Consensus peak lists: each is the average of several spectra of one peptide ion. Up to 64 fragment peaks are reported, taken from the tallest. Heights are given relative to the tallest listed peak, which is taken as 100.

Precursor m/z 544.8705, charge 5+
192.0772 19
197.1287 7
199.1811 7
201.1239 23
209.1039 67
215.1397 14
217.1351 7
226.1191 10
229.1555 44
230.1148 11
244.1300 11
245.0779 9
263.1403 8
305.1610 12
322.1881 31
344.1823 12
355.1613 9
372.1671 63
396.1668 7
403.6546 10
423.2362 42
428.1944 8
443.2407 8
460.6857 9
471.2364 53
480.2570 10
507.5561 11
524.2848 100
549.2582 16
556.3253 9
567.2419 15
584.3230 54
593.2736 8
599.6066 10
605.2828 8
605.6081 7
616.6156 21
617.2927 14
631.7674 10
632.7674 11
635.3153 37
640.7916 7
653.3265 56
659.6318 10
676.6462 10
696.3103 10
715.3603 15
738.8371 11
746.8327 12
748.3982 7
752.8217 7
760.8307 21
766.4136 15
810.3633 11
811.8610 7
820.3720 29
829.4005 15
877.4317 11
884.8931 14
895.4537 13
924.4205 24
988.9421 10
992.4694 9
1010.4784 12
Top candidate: AHYVLMNVEAP(ox)QEVIDELETTFR (medium) or AHYVLM(ox)NVEAPQEVIDELETTFR (very low)
The site of the modification is ambiguous.
Species: Escherichia coli
Fragment annotation, assuming the first: b2 209.1039 | int DE 245.0779 | int YV 263.1403 | y2-NH3 305.1610 | y2 322.1881 | int LET 344.1823 | b3 372.1671 | y3 423.2362 | a4 443.2407 | b4 471.2364 | y4 524.2848 | a5 556.3253 | b5 584.3230 | y5-H2O 635.3153 | y5 653.3265 | b6 715.3603 | y6-H2O 748.3982 | y6 766.4136 | b7 829.4005 | y7 895.4537 | y8-H2O 992.4694 | y8 1010.4784

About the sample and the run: Material from Escherichia coli was analysed. MS/MS fragmentation: HCD.